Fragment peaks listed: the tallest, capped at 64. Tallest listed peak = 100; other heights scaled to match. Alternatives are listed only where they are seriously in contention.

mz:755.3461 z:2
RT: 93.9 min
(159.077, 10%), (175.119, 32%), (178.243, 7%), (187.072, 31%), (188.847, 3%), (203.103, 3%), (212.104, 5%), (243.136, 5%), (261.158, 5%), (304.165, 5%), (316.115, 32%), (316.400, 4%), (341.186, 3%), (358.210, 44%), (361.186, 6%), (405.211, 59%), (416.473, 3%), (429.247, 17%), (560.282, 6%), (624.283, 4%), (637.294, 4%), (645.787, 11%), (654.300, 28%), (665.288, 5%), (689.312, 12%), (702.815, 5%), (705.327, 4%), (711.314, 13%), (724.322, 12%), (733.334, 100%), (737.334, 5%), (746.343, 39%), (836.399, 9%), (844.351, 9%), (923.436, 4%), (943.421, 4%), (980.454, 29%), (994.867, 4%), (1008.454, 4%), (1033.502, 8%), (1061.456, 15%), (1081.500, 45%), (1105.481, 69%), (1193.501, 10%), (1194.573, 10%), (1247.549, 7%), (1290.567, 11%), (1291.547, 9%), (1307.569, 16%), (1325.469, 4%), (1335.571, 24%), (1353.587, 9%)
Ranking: {"GEEITGSFEMAPNK": 0.99}
Mods: none
Theoretical neutral mass: 1508.6817 Da
Share of listed intensity explained: 33%
From protein: Protein arginine N-methyltransferase 1 (prmt-1, Q9U2X0)
Stretches of unproven order: G1-E2, F8-E9, N13-K14
Fragment assignments:
(159.077, 10%) a2, (175.119, 32%) unknown, (178.243, 7%) unknown, (187.072, 31%) b2, (188.847, 3%) unknown, (203.103, 3%) unknown, (212.104, 5%) unknown, (243.136, 5%) unknown, (261.158, 5%) y2, (304.165, 5%) unknown, (316.115, 32%) b3, (316.400, 4%) unknown, (341.186, 3%) y3-NH3, (358.210, 44%) y3, (361.186, 6%) unknown, (405.211, 59%) unknown, (416.473, 3%) unknown, (429.247, 17%) y4, (560.282, 6%) y5, (624.283, 4%) unknown, (637.294, 4%) unknown, (645.787, 11%) unknown, (654.300, 28%) unknown, (665.288, 5%) unknown, (689.312, 12%) unknown, (702.815, 5%) unknown, (705.327, 4%) unknown, (711.314, 13%) unknown, (724.322, 12%) unknown, (733.334, 100%) unknown, (737.334, 5%) unknown, (746.343, 39%) precursor-H2O^2, (836.399, 9%) y7, (844.351, 9%) unknown, (923.436, 4%) y8, (943.421, 4%) unknown, (980.454, 29%) y9, (994.867, 4%) unknown, (1008.454, 4%) unknown, (1033.502, 8%) unknown, (1061.456, 15%) unknown, (1081.500, 45%) y10, (1105.481, 69%) unknown, (1193.501, 10%) unknown, (1194.573, 10%) unknown, (1247.549, 7%) unknown, (1290.567, 11%) unknown, (1291.547, 9%) unknown, (1307.569, 16%) unknown, (1325.469, 4%) unknown, (1335.571, 24%) unknown, (1353.587, 9%) unknown

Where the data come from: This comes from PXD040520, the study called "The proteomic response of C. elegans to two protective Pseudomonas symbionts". Sample source (organism): Caenorhabditis elegans. Sample conditions: material: whole body; genotype: wild type; treatment: Pseudomonas lurida MYb11; time: 12 h post L4 (young adult); medium: peptone-free medium plates. Digestion was done with trypsin. The spectra come from Orbitrap Fusion Lumos, and fragmentation was by HCD.